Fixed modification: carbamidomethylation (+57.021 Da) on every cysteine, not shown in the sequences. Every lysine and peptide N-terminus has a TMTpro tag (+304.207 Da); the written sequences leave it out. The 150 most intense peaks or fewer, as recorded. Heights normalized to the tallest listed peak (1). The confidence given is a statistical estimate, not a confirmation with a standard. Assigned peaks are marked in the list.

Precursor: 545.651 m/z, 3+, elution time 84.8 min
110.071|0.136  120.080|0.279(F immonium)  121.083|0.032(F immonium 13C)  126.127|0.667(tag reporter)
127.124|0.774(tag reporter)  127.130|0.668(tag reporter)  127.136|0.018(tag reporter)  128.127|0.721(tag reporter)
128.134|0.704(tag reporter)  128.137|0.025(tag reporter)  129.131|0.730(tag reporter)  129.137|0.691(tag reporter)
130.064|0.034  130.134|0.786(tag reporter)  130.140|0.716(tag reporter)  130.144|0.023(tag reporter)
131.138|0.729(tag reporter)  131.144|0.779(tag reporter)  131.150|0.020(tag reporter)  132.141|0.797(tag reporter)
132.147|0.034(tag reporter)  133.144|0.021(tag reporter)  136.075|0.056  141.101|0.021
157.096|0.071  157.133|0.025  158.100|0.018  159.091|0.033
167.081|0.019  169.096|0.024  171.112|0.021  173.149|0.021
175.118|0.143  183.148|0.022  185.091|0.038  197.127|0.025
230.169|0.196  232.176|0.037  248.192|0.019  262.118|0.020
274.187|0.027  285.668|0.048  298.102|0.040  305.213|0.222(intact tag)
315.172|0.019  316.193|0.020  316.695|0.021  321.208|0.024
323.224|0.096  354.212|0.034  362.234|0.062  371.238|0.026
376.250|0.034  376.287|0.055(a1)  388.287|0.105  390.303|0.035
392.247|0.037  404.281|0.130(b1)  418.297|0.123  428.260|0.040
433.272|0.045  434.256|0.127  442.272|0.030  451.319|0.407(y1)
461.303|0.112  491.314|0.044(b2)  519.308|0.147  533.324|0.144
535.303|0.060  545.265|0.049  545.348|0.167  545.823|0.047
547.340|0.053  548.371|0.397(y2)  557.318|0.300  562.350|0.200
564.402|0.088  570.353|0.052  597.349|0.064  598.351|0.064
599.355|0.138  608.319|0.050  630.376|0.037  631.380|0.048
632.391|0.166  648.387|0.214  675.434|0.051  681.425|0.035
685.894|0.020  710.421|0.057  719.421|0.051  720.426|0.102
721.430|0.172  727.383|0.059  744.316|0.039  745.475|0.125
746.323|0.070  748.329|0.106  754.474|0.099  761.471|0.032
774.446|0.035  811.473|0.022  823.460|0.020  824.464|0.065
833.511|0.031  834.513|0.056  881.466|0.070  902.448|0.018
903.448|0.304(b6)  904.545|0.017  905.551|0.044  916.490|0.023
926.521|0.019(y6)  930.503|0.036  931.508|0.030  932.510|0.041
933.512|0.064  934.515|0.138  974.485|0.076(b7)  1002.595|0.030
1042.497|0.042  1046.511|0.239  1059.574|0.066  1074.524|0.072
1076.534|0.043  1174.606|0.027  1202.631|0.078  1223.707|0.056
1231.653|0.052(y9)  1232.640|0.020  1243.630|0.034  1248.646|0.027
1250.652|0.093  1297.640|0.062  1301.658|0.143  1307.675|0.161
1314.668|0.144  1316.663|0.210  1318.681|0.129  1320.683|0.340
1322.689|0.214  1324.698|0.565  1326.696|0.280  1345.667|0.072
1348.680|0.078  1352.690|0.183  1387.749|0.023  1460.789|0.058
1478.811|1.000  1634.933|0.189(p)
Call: VSFAGDAIPK and a sodium ion in place of a proton (+21.982 Da), position not fixed by the fragments
Assignment confidence: 40%
Measured neutral mass: 1633.931 Da

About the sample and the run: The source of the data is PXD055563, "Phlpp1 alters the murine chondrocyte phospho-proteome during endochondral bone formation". organism=Mus musculus. Peptides were produced with trypsin as the protease. MS/MS acquired on Orbitrap Fusion Lumos.